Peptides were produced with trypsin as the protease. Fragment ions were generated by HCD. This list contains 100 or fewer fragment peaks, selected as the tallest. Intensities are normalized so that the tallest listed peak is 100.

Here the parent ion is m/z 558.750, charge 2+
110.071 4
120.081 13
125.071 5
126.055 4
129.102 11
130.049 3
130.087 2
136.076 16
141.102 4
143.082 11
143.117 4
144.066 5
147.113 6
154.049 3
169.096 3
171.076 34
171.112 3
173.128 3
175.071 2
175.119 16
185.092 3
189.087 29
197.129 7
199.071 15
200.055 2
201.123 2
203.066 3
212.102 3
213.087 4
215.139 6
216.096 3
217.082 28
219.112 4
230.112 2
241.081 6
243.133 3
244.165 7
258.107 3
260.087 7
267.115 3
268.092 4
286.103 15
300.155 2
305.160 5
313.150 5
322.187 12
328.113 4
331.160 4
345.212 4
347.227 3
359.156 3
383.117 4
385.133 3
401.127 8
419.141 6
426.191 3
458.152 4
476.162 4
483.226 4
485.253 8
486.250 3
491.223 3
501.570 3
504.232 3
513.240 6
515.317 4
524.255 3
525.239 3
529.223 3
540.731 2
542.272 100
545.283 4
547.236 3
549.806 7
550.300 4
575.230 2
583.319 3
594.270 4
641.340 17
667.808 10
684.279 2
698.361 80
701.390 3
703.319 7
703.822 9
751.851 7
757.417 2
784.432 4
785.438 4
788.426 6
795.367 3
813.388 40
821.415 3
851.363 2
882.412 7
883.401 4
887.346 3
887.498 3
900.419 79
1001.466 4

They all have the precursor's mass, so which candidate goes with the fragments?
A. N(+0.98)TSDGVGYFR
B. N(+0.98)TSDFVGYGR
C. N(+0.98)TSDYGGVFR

A. Matched b and y ions stand at 13 for A, 7 for B and 8 for C.

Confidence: almost certain
Fragment matches:
  120.081 F immonium
  136.076 Y immonium
  175.071 internal SD-CO
  175.119 y1+
  189.087 a2+
  199.071 b2-H2O+
  200.055 b2-NH3+
  203.066 internal SD
  217.082 b2+
  260.087 internal SDG
  286.103 b3-H2O+
  305.160 y2-NH3+
  322.187 y2+
  359.156 internal SDGV
  401.127 b4-H2O+
  419.141 b4+
  458.152 b5-H2O+
  476.162 b5+
  485.253 y3+
  542.272 y4+
  547.236 a6+
  575.230 b6+
  641.340 y5+
  698.361 y6+
  813.388 y7+
  882.412 y8-H2O+
  883.401 y8-NH3+
  900.419 y8+
  1001.466 y9+